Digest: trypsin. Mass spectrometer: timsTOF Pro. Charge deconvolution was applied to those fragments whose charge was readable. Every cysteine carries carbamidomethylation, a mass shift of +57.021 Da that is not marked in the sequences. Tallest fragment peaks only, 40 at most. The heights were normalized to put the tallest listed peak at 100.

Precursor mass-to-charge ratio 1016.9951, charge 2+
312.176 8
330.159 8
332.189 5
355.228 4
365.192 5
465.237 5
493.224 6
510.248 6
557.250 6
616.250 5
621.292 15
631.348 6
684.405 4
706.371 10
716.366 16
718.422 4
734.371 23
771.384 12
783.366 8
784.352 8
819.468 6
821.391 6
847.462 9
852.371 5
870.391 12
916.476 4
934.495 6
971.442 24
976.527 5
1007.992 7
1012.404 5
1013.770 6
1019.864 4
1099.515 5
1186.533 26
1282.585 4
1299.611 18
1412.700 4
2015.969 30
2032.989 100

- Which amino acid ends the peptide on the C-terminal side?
  Arginine, i.e. R.

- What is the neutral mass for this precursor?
  Taking the proton mass 1.00728 off the m/z and then multiplying by 2 gives 2031.976 Da.

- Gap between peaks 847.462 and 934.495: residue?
  Measured gap 87.033 versus residue mass 87.032: a match to serine (S).

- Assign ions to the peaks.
  312.176 y2+; 783.366 y6+; 870.391 y7+; 971.442 y8+; 1099.515 y9+; 1186.533 y10+; 1299.611 y11+; 1412.700 y12+; 493.224 b4+; 621.292 b5+; 734.371 b6+; 847.462 b7+; 934.495 b8+; 852.371 y7-H2O+; 1282.585 y11-NH3+; 716.366 b6-H2O+; 916.476 b8-H2O+; 465.237 a4+; 819.468 a7+; 1007.992 prec-H2O++; 2032.989 prec+

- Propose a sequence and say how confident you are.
    ESLYQLLSQTSPENMHR | very high, 99%

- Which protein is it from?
  [F-actin]-monooxygenase MICAL1 (MICAL1, Q8TDZ2), residues 437 to 453.

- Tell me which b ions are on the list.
  b4, b5, b6, b7 and b8.

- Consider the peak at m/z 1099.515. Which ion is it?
  m/z 1099.515, ion y9+, the last 9 residues (QTSPENMHR), charge 1+.

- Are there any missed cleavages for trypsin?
  It has none.